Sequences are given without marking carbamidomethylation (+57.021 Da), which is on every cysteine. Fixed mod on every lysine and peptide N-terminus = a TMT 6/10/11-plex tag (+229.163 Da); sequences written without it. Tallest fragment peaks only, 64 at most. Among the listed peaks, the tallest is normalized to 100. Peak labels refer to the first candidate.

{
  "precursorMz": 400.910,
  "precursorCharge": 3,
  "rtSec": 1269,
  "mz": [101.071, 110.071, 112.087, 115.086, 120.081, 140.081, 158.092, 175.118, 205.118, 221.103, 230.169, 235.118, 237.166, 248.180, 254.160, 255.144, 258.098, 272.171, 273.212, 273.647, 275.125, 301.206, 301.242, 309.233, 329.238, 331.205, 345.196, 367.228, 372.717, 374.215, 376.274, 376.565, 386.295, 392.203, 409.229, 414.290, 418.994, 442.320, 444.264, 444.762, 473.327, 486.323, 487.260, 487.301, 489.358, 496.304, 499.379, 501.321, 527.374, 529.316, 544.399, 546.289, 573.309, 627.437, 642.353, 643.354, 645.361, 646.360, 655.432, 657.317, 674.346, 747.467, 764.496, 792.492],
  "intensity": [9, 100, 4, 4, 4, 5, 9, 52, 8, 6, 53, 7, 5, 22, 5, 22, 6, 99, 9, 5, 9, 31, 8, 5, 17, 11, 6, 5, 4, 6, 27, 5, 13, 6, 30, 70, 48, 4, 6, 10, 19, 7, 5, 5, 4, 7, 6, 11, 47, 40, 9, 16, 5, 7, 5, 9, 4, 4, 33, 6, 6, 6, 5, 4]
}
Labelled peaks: y1 +R at 175.118; y2 +P at 272.171; y3 +H at 409.229; y3^2 at 205.118; y4 +H at 546.289; y4^2 at 273.647; y5 +Q at 674.346; b1 +A at 301.206; b2 +L at 414.290; b3 +L at 527.374; b4 +Q at 655.432; b5 +H at 792.492; y1-NH3 at 158.092; y2-H2O at 254.160; y2-NH3 at 255.144; y3-NH3 at 392.203; y5-NH3 at 657.317; a1 at 273.212; a2 at 386.295; a3 at 499.379; a4 at 627.437; a5 at 764.496; int(HP) at 235.118; int(HH) at 275.125; immonium Q at 101.071; immonium H at 110.071; immonium R-NH3 at 112.087; cleaved tag at 230.169
Proposed sequence: ALLQHHPR
Assignment confidence: 99%
Mods: only the fixed ones | Matched intensity: 65% | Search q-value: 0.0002 | Protein match: Choline/carnitine acyltransferase domain-containing protein (CRAT, A0ABI7XV32) | Protein's organism: Felis catus | Residues the ladder does not order: none

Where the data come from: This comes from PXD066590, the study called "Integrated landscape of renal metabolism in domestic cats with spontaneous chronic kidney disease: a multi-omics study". Taxonomy: Felis catus. Digestion was done with trypsin. Data were collected on Orbitrap Fusion Lumos.